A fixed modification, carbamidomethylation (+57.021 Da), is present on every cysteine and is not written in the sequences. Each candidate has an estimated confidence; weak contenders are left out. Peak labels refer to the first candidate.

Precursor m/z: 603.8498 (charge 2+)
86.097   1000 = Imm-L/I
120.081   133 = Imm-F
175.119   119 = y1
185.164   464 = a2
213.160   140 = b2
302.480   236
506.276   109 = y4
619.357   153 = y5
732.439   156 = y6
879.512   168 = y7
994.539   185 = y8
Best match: VLDFILSMLR
Probability correct: 99%
Monoisotopic mass: 1205.6842 Da
Error: +0.7 ppm
Matched intensity: 92%
Bond coverage: 6 of 9
Measured neutral mass: 1205.685 Da

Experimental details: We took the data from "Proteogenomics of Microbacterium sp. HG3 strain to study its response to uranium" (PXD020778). The analysed material came from Microbacterium sp. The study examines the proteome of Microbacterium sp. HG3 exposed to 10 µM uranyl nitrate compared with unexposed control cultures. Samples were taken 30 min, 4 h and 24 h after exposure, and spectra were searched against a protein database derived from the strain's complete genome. Proteins were separated by SDS-PAGE, gel bands were excised and digested with trypsin, and peptides were analysed by nanoLC-MS/MS with a 180-min gradient on a Q Exactive HF. Sample conditions: strain: HG3. Enzyme: trypsin. Instrument of acquisition: Q Exactive HF.